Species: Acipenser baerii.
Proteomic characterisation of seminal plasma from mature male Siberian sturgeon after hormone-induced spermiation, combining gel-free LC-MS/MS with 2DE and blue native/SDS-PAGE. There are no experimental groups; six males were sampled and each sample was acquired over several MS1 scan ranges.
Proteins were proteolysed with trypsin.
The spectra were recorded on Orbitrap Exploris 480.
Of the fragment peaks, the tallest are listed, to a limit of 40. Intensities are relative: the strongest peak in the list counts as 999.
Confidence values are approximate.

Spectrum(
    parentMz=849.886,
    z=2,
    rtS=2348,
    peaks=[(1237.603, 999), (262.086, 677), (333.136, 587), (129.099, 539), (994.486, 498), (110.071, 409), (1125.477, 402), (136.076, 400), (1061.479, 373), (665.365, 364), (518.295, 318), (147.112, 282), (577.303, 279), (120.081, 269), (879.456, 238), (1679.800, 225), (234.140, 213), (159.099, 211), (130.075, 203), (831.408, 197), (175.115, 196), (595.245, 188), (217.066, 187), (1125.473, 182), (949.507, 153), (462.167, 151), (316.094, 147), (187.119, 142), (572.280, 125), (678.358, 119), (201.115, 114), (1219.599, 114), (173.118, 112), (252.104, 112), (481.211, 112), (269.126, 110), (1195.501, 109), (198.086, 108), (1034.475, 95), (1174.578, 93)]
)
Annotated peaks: 1237.603 y12, 262.086 b2, 994.486 y9, 665.365 y6, 518.295 y5, 147.112 y1, 120.081 imm F, 879.456 y8, 234.140 y2, 462.167 b4, 316.094 b3-NH3, 1219.599 y12-H2O, 269.126 b3-CH4SO, 198.086 b2-CH4SO
Leading candidate: M[+15.9949]NAEGSVDDVFGQVSK [confident]
PTMs: oxidation on M1; Calculated mass: 1697.7567 Da; Share of listed intensity explained: 43%; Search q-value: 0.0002; Observed mass: 1697.757 Da